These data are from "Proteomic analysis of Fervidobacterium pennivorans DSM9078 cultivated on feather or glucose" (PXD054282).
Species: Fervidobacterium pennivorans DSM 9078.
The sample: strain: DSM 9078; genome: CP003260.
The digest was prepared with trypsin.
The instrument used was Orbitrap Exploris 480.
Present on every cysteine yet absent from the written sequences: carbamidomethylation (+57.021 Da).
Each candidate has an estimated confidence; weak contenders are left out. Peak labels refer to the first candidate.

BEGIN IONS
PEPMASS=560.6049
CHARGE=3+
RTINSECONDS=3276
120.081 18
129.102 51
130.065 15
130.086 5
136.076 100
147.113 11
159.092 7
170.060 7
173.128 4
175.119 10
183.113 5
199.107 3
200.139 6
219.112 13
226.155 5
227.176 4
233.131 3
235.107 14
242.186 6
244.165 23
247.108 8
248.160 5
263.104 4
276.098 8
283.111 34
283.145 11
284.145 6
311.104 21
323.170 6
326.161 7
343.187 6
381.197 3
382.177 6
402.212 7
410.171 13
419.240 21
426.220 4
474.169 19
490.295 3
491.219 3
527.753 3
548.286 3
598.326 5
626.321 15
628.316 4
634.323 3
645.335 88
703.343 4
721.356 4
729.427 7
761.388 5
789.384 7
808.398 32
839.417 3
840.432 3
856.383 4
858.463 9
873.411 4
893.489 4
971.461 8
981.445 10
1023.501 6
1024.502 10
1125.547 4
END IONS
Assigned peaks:
imm. Y	136.076
y1-H2O	129.102
y2	244.165
b4	626.321
y1	147.113
imm. W	159.092
b2-NH3	326.161
b5	789.384
b2	343.187
a4	598.326
a5	761.388
y2-H2O	226.155
y1-NH3	130.086
y9-H2O	873.411
y7-H2O	703.343
y7	721.356
y10^2	527.753
y6	634.323
Possible peptides:
1) WRPWYST(-h2o)SGTTMPK 40%
2) WRPWYS(-h2o)TSGTTMPK 25%
3) WRPWYSTS(-h2o)GTTMPK 10%
The doubt is over which residue is modified.
Precursor neutral mass: 1678.793 Da